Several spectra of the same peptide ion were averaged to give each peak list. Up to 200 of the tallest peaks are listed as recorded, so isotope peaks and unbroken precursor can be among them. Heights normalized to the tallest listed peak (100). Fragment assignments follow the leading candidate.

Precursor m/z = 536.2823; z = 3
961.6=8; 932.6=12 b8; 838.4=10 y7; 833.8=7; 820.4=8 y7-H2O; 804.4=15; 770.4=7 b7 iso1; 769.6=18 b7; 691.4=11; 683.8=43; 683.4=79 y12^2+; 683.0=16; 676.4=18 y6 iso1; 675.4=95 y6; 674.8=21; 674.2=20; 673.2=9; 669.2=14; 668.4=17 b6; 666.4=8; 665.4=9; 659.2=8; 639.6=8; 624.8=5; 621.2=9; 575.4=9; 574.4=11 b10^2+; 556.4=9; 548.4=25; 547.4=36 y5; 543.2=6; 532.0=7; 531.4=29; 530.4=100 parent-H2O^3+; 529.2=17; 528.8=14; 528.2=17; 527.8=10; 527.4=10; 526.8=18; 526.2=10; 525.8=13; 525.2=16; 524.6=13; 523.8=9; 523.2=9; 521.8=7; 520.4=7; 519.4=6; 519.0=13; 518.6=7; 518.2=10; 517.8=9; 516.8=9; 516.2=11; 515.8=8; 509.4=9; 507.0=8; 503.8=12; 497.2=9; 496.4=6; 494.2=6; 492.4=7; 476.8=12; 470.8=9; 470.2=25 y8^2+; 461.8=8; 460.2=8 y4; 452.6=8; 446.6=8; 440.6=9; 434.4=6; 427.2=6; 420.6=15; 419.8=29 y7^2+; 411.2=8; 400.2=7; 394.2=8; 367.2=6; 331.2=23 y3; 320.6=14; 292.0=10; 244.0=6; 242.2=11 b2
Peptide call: IKPTEVTYQSESPK, confident
Elemental formula: C71H115N17O25; Theoretical neutral mass: 1605.8250 Da; Explained intensity: 41%; Bond coverage: 7 of 13; Residues the ladder does not order: I1-K2, P3-V6, S12-K14

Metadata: The sample comes from Danio rerio. The spectra were recorded with CID fragmentation. Fragment m/z values are accurate only to about 0.5.